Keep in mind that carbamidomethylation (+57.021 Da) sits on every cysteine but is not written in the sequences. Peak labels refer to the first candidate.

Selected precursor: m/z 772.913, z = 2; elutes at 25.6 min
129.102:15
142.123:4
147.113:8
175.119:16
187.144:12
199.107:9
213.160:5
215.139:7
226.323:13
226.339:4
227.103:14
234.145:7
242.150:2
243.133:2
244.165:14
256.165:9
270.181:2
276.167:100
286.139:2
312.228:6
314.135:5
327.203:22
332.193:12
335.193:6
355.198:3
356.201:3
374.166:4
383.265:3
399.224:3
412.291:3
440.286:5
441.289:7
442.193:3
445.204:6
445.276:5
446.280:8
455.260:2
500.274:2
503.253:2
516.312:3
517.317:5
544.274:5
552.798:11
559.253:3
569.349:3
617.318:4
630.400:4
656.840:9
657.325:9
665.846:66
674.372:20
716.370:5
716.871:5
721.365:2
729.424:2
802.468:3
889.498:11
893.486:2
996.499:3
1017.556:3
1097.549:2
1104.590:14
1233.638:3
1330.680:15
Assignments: 129.10 [y1-H2O] | 147.11 [y1] | 187.14 [a2] | 215.14 [b2] | 234.15 [y2] | 314.14 [internal-PES] | 335.19 [y3] | 442.19 [internal-PESQ] | 500.27 [y9-H2O^2+] | 552.80 [y10^2+] | 617.32 [y11^2+] | 656.84 [y12-H2O^2+] | 665.85 [y12^2+] | 674.37 [y6] | 716.37 [y13^2+] | 716.87 [y13^2+ isotope] | 802.47 [y7] | 889.50 [y8] | 1017.56 [y9] | 1104.59 [y10] | 1233.64 [y11] | 1330.68 [y12]
Candidates: {"LTPESQSKPLETSK": 0.99}
Mods: none | Chemical formula: C66H113N17O25 | Monoisotopic mass: 1543.8094 Da | Matched intensity: 41% | Protein's organism: Rattus norvegicus | Residues the ladder does not order: P9-E11

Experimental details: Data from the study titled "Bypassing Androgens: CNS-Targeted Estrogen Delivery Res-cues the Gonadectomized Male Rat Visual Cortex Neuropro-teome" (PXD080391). The sample analysed here came from Rattus norvegicus. Conditions of this sample: strain: Brown Norway; material: visual cortex. Protease: trypsin. What were the spectra measured on? Orbitrap Exploris 480.